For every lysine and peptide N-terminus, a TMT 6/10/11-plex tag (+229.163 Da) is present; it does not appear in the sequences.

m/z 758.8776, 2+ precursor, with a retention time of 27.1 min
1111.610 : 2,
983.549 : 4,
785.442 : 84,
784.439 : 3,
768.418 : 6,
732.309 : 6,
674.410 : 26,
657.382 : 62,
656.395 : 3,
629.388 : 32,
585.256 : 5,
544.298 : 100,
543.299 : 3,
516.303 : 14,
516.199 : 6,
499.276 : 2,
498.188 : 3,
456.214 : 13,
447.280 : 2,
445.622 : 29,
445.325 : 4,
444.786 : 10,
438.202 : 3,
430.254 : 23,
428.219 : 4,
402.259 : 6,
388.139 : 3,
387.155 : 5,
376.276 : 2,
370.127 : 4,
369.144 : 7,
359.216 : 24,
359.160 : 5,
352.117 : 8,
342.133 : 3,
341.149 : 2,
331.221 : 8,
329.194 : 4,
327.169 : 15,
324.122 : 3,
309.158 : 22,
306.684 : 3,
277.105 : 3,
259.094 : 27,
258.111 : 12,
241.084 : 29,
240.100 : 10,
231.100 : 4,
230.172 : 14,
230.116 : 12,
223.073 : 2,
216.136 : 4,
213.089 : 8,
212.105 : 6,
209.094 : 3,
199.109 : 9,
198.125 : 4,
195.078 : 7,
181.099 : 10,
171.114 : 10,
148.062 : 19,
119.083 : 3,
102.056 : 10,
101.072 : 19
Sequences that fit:
#1 EANLQPTQEEE | 0.99
Formula: C60[13C]4H102N15[15N]O26
Theoretical neutral mass: 1515.7256 Da
Share of listed intensity explained: 77%
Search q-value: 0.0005
Stretches of unproven order: P6-T7
Interpreted peaks:
immonium Q: 101.072
immonium E: 102.056
y_1: 148.062
internal PT-CO: 171.114
internal PT-H2O: 181.099
internal PT: 199.109
internal TQ-H2O: 212.105
internal TQ: 230.116
intact tag: 230.172
internal QE-H2O: 240.100
internal QE: 258.111
y_2-H2O: 259.094
y_2: 277.105
internal QPT-H2O: 309.158
internal QPT: 327.169
a_1: 331.221
internal TQE-H2O: 341.149
internal TQE: 359.160
b_1: 359.216
internal QEE-H2O: 369.144
internal QEE: 387.155
y_3-H2O: 388.139
a_2: 402.259
b_2: 430.254
internal PTQE: 456.214
y_4-H2O: 516.199
a_3: 516.303
b_3: 544.298
internal PTQEE: 585.256
a_4: 629.388
b_4: 657.382
y_6: 732.309
b_5-NH3: 768.418
b_5: 785.442
b_7: 983.549
b_8: 1111.610

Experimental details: TMT-labelled peptides; LC-MS/MS with Top10 HCD, isolation window 2, stepped collision energy 45, 60 min gradient. Digestion protease: trypsin. Fragment ions were generated by HCD.